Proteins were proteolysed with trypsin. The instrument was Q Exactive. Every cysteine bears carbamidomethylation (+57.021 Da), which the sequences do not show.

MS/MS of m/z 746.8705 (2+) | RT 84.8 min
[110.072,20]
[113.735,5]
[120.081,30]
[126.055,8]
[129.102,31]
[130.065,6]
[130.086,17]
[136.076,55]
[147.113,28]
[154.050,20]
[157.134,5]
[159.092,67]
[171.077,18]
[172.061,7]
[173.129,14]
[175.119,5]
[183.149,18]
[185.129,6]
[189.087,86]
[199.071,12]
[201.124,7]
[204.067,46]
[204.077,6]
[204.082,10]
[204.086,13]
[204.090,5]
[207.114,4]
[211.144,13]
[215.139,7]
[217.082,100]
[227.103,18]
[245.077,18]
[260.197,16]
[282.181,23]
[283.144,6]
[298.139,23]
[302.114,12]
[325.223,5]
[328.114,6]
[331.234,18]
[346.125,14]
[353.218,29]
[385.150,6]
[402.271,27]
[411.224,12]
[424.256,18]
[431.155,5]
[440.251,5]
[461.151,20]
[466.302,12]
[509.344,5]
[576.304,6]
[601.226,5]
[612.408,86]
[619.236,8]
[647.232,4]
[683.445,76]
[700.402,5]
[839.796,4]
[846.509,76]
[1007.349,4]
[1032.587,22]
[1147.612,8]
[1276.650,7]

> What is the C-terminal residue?
It is lysine (K).

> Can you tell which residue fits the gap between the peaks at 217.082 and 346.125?
Here the gap is 129.043, a match for glutamate (E) with its residue mass of 129.043.

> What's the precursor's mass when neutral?
Mass (neutral) 1491.726 Da, computed as (m/z − 1.00728) × 2.

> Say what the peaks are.
129.102 y1-H2O, 130.086 y1-NH3, 136.076 imm(Y), 147.113 y1, 157.134 internal IA-CO, 159.092 imm(W), 183.149 internal PI-CO, 185.129 internal IA, 189.087 a2, 199.071 b2-H2O, 211.144 internal PI, 217.082 b2, 245.077 internal ED, 260.197 y2, 282.181 internal API, 302.114 internal DW, 328.114 b3-H2O, 331.234 y3, 346.125 b3, 353.218 internal APIA, 402.271 y4, 431.155 internal EDW, 461.151 b4, 466.302 internal PIAAL, 612.408 y6, 619.236 a5, 647.232 b5, 683.445 y7, 846.509 y8, 1032.587 y9, 1147.612 y10, 1276.650 y11

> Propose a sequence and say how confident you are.
- SEEDWYAPIAALK - 99%

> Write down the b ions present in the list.
b2, b3, b4 and b5.